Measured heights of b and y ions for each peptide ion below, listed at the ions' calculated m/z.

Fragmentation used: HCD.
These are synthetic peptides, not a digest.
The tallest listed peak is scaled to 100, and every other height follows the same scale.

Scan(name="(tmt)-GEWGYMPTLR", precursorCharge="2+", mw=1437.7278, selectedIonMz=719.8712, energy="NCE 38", peaks=[(175.12,100,"y1"),(287.19,14,"b1"),(288.20,15,"y2"),(389.25,5,"y3"),(416.23,26,"b2"),(486.30,10,"y4"),(602.31,10,"b3"),(659.34,30,"b4"),(822.40,36,"b5"),(837.43,10,"y7"),(953.44,25,"b6"),(1023.51,17,"y8")])

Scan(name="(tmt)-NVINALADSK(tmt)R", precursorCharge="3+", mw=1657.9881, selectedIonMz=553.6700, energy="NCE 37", peaks=[(175.12,28,"y1"),(266.69,2,"y2++"),(310.21,100,"y3++"),(344.21,27,"b1"),(367.72,7,"y4++"),(403.24,5,"y5++"),(443.28,49,"b2"),(459.78,3,"y6++"),(495.30,7,"y7++"),(552.32,14,"y8++"),(556.37,37,"b3"),(608.86,22,"y9++"),(619.41,17,"y3"),(658.40,21,"y10++"),(670.41,49,"b4"),(734.44,11,"y4"),(741.45,64,"b5"),(742.95,38,"b10++"),(805.47,17,"y5"),(854.53,13,"b6"),(918.56,9,"y6"),(925.57,5,"b7"),(989.59,8,"y7"),(1040.59,32,"b8"),(1103.64,20,"y8"),(1127.63,3,"b9"),(1216.72,7,"y9"),(1315.79,2,"y10")])

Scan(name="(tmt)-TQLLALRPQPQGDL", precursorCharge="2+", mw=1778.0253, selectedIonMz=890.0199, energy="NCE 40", peaks=[(132.10,4,"y1"),(247.13,3,"y2"),(331.22,67,"b1"),(432.21,8,"y4"),(459.28,100,"b2"),(513.34,10,"b7++"),(529.26,82,"y5"),(561.86,2,"b8++"),(572.36,86,"b3"),(625.89,6,"b9++"),(657.32,1,"y6"),(674.42,2,"b10++"),(685.44,67,"b4"),(738.45,6,"b11++"),(754.37,14,"y7"),(756.48,72,"b5"),(766.96,2,"b12++"),(824.47,12,"b13++"),(869.57,23,"b6"),(910.47,8,"y8"),(1023.56,7,"y9"),(1025.67,3,"b7"),(1094.60,17,"y10"),(1207.68,20,"y11"),(1250.78,2,"b9"),(1320.76,11,"y12"),(1448.82,9,"y13")])

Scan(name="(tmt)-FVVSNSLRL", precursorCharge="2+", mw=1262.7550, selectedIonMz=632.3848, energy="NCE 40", peaks=[(288.20,22,"y2"),(377.24,100,"b1"),(401.29,11,"y3"),(476.31,100,"b2"),(488.32,11,"y4"),(566.84,6,"b8++"),(575.38,61,"b3"),(662.41,39,"b4"),(689.39,17,"y6"),(776.45,39,"b5"),(788.46,11,"y7"),(863.48,28,"b6"),(887.53,17,"y8")])

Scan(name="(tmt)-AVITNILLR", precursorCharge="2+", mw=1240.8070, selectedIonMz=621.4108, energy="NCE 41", peaks=[(175.12,97,"y1"),(288.20,11,"y2"),(301.21,54,"b1"),(400.28,53,"b2"),(401.29,13,"y3"),(513.36,39,"b3"),(514.37,12,"y4"),(614.41,28,"b4"),(628.41,6,"y5"),(728.45,100,"b5"),(729.46,36,"y6"),(841.53,37,"b6"),(842.55,28,"y7"),(941.61,19,"y8"),(954.62,11,"b7")])

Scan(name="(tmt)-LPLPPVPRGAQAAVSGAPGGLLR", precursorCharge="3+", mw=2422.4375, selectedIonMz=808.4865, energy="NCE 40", peaks=[(175.12,31,"y1"),(343.25,65,"b1"),(440.31,11,"b2"),(553.39,32,"b3"),(612.38,11,"y6"),(713.94,4,"b12++"),(740.44,9,"y8"),(749.46,6,"b13++"),(789.45,12,"y17++"),(798.99,3,"b14++"),(827.47,20,"y9"),(846.57,6,"b6"),(871.02,4,"b16++"),(887.51,15,"y19++"),(906.54,6,"b17++"),(926.54,7,"y10"),(936.03,49,"y20++"),(983.58,4,"b19++"),(992.58,8,"y21++"),(997.58,10,"y11"),(1041.10,100,"y22++"),(1068.62,8,"y12"),(1125.17,4,"b22++"),(1196.67,3,"y13"),(1324.73,12,"y15")])

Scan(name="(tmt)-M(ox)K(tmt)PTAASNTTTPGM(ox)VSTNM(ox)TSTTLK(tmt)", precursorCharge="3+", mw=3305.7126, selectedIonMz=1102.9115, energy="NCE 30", peaks=[(367.74,2,"b2++"),(376.28,24,"y1"),(489.36,13,"y2"),(502.30,3,"b5++"),(537.82,3,"b6++"),(570.81,2,"y8++"),(581.34,3,"b7++"),(590.41,12,"y3"),(638.36,7,"b8++"),(688.88,16,"b9++"),(691.46,14,"y4"),(714.38,2,"y11++"),(734.46,6,"b2"),(739.41,28,"b10++"),(778.49,22,"y5"),(787.90,2,"y12++"),(789.93,98,"b11++"),(864.94,100,"y14++"),(866.97,13,"b13++"),(879.53,28,"y6"),(915.46,21,"y15++"),(940.49,26,"b14++"),(990.02,26,"b15++"),(1003.60,3,"b5"),(1016.51,2,"y17++"),(1026.57,12,"y7"),(1033.54,9,"b16++"),(1074.64,7,"b6"),(1084.06,3,"b17++"),(1140.61,14,"y8"),(1141.08,6,"b18++"),(1161.67,3,"b7"),(1214.60,5,"b19++"),(1241.66,14,"y9"),(1275.71,6,"b8"),(1328.69,37,"y10"),(1376.76,7,"b9"),(1427.76,9,"y11"),(1477.81,15,"b10"),(1578.86,40,"b11"),(1631.82,3,"y13"),(1728.87,15,"y14")])

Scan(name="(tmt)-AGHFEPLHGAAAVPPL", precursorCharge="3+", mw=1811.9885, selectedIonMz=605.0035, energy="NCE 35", peaks=[(120.08,1,"imm F"),(229.15,79,"y2"),(248.15,1,"b3++"),(301.21,2,"b1"),(321.68,2,"b4++"),(326.21,100,"y3"),(358.23,1,"b2"),(386.20,8,"b5++"),(434.73,11,"b6++"),(491.27,5,"b7++"),(495.29,6,"b3"),(559.80,21,"b8++"),(588.31,37,"b9++"),(623.83,51,"b10++"),(642.36,4,"b4"),(659.35,61,"b11++"),(659.86,41,"y13++"),(694.87,34,"b12++"),(744.40,4,"b13++"),(771.40,19,"b5"),(868.45,2,"b6"),(981.54,12,"b7")])